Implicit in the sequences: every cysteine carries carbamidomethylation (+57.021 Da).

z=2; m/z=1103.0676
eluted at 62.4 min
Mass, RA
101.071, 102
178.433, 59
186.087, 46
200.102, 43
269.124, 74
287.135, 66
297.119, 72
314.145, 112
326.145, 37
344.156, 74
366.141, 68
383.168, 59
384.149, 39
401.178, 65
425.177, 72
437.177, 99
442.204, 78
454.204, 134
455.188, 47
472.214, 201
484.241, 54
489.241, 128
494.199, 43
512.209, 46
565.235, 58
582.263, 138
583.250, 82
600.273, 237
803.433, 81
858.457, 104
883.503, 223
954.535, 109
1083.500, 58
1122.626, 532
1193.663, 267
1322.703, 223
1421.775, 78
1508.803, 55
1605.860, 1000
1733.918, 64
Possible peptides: {"SAQGGAQPSVEAPAAPRPTATQL": "99%"}
Modified residues: none | Molecular formula: C93H153N29O33 | Calculated mass: 2204.1186 Da | Precursor error: +0.9 ppm | Explained intensity: 86% | Cleavages seen: 12 of 22 | From protein: Mitochondrial glutamate carrier 1 (SLC25A22, Q9H936)
Fragment annotation: y16 = 1605.86; y11 = 1122.63; y12 = 1193.66; b7 = 600.27; y8 = 883.50; y13 = 1322.70; b6 = 472.21; b7-18 = 582.26; b6-18 = 454.20; internal-AQGG = 314.15; y9 = 954.54; y17-18^2+ = 858.46; Imm-Q = 101.07; b7-17 = 583.25; y16^2+ = 803.43; y14 = 1421.78; b4 = 344.16; b3-18 = 269.12; b3 = 287.14; b5 = 401.18; y17 = 1733.92; b5-18 = 383.17; b12 = 1083.50; y15 = 1508.80; internal-PSVEA = 484.24; b6-17 = 455.19; internal-QG = 186.09; internal-AQ = 200.10; b5-17 = 384.15; b4-18 = 326.15

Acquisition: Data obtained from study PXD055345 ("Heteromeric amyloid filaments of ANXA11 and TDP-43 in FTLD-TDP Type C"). Sample organism: Homo sapiens. Sample details: material: prefrontal cortex, sarkosyl-insoluble filament extract; clinical group: FTLD-TDP type C; extract: sarkosyl-insoluble, chymotrypsin digest; fraction: 3. Digestion of the proteins employed chymotrypsin. Instrument: Q Exactive Plus; fragmentation: HCD.